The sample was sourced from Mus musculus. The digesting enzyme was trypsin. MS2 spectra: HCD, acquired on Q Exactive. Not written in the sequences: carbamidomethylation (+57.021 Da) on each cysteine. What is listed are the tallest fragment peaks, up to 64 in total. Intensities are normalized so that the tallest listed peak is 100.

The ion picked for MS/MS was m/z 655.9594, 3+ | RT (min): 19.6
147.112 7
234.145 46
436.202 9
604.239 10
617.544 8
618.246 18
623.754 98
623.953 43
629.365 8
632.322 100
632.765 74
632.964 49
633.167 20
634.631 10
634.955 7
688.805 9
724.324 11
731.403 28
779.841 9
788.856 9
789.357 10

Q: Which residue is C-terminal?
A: K (lysine).

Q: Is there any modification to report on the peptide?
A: Yes. Present: oxidation on M1 and a diglycine remnant of ubiquitin on K2.

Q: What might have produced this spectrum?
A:
#1 M[+15.9949]K[+114.0429]EACSSSSHVPVSDSK, confident

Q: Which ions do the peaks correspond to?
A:
632.322 y6
234.145 y2
731.403 y7
618.246 b10++
724.324 y14++
789.357 y15++ isotope
779.841 y15-H2O++
788.856 y15++
688.805 y13++
436.202 y4
147.112 y1